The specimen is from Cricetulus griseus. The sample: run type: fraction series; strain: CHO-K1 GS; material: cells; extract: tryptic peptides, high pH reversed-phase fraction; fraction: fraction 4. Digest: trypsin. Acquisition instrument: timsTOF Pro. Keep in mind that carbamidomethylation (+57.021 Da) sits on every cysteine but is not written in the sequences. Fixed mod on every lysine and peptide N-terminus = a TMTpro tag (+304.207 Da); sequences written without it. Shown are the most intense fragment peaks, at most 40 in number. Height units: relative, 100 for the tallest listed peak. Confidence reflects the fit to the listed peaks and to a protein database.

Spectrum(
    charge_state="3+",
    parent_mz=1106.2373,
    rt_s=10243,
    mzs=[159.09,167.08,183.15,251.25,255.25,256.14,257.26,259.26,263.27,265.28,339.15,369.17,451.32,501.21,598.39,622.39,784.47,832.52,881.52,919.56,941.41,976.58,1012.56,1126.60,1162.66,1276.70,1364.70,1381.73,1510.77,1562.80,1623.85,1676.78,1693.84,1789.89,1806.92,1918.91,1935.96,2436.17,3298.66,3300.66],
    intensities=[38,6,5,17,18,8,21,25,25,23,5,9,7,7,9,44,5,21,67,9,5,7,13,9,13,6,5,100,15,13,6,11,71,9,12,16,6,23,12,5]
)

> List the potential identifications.
1) AFVPISGWNGDNMLEPSANMPWFK (high, 99%)

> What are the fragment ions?
ion	m/z
imm. W	159.09
y1	451.32
PSANM internal	501.21
y2	598.39
b3	622.39
y3	784.47
b5	832.52
y4	881.52
b6	919.56
b7	976.58
y5	1012.56
y6	1126.60
b8	1162.66
b9	1276.70
y9-NH3	1364.70
y9	1381.73
y10	1510.77
b12	1562.80
y11	1623.85
b13	1693.84
b14-NH3	1789.89
b14	1806.92
b15	1935.96
b20	2436.17

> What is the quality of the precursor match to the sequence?
Theoretical m/z 1106.2308; mass error +5.9 ppm.

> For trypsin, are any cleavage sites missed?
Count: 0.

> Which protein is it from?
Elongation factor 1-alpha 1 (EEF1A1, P62629), residues 189 to 212; it is shared, with other genes numbering 5.

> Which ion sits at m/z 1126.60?
Assignment for m/z 1126.60: y6, i.e. the last 6 residues (NMPWFK), charge 1+.